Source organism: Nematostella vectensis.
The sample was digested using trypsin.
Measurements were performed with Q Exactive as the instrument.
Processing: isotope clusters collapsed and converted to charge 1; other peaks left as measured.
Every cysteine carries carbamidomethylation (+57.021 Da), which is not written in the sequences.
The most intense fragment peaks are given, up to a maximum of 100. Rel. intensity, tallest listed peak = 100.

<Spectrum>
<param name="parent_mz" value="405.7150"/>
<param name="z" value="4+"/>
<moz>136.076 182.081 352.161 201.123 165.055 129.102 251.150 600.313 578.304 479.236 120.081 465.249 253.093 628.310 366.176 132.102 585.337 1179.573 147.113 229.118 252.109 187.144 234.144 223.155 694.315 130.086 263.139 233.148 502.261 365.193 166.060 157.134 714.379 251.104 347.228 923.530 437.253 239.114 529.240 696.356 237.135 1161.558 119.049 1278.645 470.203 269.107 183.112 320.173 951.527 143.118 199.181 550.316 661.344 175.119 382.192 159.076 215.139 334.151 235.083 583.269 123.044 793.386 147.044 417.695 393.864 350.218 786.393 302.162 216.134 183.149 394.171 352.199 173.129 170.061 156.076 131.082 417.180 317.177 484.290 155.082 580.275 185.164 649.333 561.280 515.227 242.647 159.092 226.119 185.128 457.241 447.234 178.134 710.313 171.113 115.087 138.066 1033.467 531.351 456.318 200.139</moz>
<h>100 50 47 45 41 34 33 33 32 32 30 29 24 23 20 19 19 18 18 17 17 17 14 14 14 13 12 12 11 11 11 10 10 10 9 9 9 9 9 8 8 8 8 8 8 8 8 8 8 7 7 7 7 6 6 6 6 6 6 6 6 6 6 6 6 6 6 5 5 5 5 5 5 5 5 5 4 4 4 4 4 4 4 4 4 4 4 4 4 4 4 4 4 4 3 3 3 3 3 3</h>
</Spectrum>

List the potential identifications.
1. IDLVHDNVETHLSK: 99%

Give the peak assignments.
y1-H2O = 129.102, y1-NH3 = 130.086, y1 = 147.113, a2 = 201.123, y2-H2O = 216.134, b2 = 229.118, y2 = 234.144, y4++ = 242.647, y3 = 347.228, y10+++ = 393.864, y4 = 484.290, y5 = 585.337, b11-H2O++ = 628.310, y6 = 714.379, y10-H2O = 1161.558, y10 = 1179.573, y11 = 1278.645

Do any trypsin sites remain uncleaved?
No, none.